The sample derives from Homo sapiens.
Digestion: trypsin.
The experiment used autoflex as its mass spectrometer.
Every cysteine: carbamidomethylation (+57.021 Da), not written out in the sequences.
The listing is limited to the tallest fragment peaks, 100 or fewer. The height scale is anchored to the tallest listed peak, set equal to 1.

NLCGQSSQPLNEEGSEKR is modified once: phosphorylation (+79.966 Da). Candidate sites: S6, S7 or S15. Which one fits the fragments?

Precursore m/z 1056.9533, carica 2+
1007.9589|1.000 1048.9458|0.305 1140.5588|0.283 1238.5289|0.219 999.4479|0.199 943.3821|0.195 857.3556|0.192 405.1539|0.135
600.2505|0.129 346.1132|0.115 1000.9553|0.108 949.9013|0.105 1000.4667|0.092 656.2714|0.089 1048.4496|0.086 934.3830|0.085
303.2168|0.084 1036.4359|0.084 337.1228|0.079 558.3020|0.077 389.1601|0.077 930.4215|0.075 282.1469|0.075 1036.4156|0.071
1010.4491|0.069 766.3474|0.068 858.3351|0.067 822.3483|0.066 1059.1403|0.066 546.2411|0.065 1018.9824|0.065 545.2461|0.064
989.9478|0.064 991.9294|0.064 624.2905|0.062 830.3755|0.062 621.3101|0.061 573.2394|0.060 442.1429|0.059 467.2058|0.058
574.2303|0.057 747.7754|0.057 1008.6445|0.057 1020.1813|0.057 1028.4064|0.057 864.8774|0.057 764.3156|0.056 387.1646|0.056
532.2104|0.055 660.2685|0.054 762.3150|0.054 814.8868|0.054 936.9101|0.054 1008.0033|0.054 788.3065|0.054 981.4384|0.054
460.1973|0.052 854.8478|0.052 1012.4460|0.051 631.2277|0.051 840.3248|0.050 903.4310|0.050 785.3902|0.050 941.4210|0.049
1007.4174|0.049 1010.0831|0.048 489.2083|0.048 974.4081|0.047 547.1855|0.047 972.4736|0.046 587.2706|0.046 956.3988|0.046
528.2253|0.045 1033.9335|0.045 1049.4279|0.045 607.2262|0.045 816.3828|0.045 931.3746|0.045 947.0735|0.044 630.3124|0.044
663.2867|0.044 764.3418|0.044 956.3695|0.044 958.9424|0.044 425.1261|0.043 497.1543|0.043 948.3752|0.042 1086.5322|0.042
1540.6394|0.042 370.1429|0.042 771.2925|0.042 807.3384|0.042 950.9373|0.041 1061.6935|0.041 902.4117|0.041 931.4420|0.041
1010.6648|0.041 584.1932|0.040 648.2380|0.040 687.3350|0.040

Localization to S15 is in line with y_5 at 656.2714, y_8 at 1028.4064 and y_10 at 1238.5289; localization to S7 is not. The ion evidence from y_5 at 656.2714, y_8 at 1028.4064 and y_10 at 1238.5289 matches a modified S15 and not a modification on S6. The site is S15, and the peptide is written NLCGQSSQPLNEEGS[+79.9663]EKR.

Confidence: 99%
Identified fragments: 303.2168 y_2; 346.1132 internal-CGQ; 545.2461 a_5; 558.3020 y_5-H3PO4; 573.2394 b_5; 656.2714 y_5; 660.2685 b_6; 687.3350 y_6-H3PO4; 762.3150 y_13-NH3(2+); 816.3828 y_7-H3PO4; 854.8478 y_15-NH3(2+); 857.3556 b_8-H2O; 858.3351 b_8-NH3; 930.4215 y_8-H3PO4; 934.3830 y_16-H2O(2+); 943.3821 y_16(2+); 950.9373 y_17-H3PO4(2+); 1007.9589 precursor-H3PO4(2+); 1028.4064 y_8; 1140.5588 y_10-H3PO4; 1238.5289 y_10; 1540.6394 y_13